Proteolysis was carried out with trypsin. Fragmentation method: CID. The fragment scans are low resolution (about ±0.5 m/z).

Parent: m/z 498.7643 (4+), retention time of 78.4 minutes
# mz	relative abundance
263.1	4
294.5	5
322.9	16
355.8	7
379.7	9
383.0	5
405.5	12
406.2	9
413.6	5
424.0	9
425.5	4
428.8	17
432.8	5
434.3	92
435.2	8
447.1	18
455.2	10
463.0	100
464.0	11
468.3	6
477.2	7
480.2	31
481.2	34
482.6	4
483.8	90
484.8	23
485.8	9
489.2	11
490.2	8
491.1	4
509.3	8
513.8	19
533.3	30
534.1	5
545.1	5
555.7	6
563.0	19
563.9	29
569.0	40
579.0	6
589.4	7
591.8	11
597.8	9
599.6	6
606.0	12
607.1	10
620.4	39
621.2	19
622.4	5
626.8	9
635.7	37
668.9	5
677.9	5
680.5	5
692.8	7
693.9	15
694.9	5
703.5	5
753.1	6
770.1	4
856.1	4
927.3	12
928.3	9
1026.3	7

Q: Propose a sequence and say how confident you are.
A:
* ISFEEFCAVVGGLDIHKK (prob. 0.99)

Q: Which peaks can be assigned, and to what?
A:
434.3  y8^2+
483.8  y9^2+
322.9  y9^3+
533.3  y10^2+
569.0  y11^2+
379.7  y11^3+
693.9  y13^2+
463.0  y13^3+
477.2  b4
428.8  b7^2+
927.3  b8
1026.3  b9
513.8  b9^2+
591.8  b11^2+
620.4  y12^2+ or b12^2+